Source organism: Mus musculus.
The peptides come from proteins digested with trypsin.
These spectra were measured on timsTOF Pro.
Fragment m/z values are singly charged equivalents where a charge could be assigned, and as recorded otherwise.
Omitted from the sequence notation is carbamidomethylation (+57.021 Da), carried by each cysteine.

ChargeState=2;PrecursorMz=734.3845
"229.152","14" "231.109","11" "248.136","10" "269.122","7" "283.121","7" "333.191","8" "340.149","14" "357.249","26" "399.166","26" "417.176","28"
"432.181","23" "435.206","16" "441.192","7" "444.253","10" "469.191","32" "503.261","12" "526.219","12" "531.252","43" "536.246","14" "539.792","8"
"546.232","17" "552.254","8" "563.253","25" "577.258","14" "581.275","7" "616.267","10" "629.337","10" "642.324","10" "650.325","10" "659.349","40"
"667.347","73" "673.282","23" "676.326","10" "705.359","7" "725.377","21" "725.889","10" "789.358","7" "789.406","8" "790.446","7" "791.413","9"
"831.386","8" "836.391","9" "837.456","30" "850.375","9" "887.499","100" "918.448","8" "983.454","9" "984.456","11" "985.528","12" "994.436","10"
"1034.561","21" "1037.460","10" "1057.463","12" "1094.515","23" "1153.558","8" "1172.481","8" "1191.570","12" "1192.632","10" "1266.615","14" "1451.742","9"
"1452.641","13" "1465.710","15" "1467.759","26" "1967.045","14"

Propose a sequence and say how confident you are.
QFGTFPGNYVKPL
ID confidence: 99%

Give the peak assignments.
ion	m/z
y2	229.152
a2	248.136
internal PGN	269.122
y3	357.249
b4-NH3	417.176
y8++	444.253
internal PGNYV	531.252
b5	581.275
internal PGNYVK	659.349
precursor-H2O++	725.377
y7	790.446
b8-H2O	831.386
y8	887.499
b9-H2O	994.436
y9	1034.561
y11	1192.632
precursor	1467.759